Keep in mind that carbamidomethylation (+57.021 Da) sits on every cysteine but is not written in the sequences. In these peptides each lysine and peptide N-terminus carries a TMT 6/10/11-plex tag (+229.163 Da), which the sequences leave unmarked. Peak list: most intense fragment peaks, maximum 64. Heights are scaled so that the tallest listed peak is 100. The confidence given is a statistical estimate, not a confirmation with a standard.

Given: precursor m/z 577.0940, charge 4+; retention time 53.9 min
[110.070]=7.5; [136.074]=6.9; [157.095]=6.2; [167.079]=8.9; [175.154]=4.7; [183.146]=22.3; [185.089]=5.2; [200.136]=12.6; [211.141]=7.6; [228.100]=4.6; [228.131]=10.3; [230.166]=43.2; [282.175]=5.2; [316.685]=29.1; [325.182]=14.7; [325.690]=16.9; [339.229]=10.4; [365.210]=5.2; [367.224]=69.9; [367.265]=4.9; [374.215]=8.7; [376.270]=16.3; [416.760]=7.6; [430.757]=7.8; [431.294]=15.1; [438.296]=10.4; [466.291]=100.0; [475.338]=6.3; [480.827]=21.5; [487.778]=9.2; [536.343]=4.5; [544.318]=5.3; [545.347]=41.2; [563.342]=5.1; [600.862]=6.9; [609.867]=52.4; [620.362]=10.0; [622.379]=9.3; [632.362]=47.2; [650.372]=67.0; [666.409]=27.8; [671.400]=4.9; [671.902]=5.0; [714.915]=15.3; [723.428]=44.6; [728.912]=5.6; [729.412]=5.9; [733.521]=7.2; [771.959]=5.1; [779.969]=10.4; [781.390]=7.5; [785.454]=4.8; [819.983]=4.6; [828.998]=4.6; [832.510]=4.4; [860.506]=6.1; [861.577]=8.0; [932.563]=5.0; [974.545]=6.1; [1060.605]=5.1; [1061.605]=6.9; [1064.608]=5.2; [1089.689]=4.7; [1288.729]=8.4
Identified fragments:
y1	376.270
y2	733.521
y2 2+	367.265
y3	861.577
y3 2+	431.294
y4 2+	480.827
y5	1089.689
y5 2+	545.347
y6 2+	609.867
y7 2+	666.409
y8 2+	723.428
y9 2+	779.969
b1	367.224
b2	466.291
b3	563.342
b3 2+	282.175
b4	650.372
b4 2+	325.690
b5 2+	374.215
b6	860.506
b6 2+	430.757
b7	974.545
b7 2+	487.778
b8 2+	544.318
y5-H2O 2+	536.343
y6-H2O 2+	600.862
y8-NH3 2+	714.915
y10-NH3 2+	819.983
b4-H2O	632.362
b4-H2O 2+	316.685
b5-H2O	729.412
b5-H2O 2+	365.210
a1	339.229
a2	438.296
a4	622.379
a6	832.510
internal-PS-CO	157.095
internal-PS-H2O	167.079
internal-PL-CO	183.146
internal-PS	185.089
internal-LN-CO	200.136
internal-PL	211.141
internal-LN	228.131
internal-PLN	325.182
imm H	110.070
cleaved tag	230.166
First choice: HVPSPLNLEEVQKK
Certainty: 0.99
Precursor error: -13.2 ppm | Share of listed intensity explained: 89% | Protein match: SH3-containing GRB2-like protein 3-interacting protein 1 (Sgip1, Q8VD37) | Measured neutral mass: 2304.347 Da | Residues the ladder does not order: none

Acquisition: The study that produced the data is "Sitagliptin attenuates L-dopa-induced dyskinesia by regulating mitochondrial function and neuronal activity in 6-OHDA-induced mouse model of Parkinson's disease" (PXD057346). The origin of the sample is Mus musculus. The study tests whether sitagliptin, an antidiabetic drug, reduces L-dopa-induced dyskinesia in a mouse model of Parkinson's disease made by unilateral 6-OHDA lesion. Lesioned mice received L-dopa with vehicle or with sitagliptin for 11 days, and striatal proteomes were compared by TMT 11-plex labelling with high-pH fractionation. Conditions of this sample: run type: fraction series; material: striatum; mixed conditions: vehicle + L-dopa and sitagliptin + L-dopa; fraction: fraction 11. The enzyme used for digestion was trypsin. Note that the data were acquired on Orbitrap Exploris 240 with HCD fragmentation.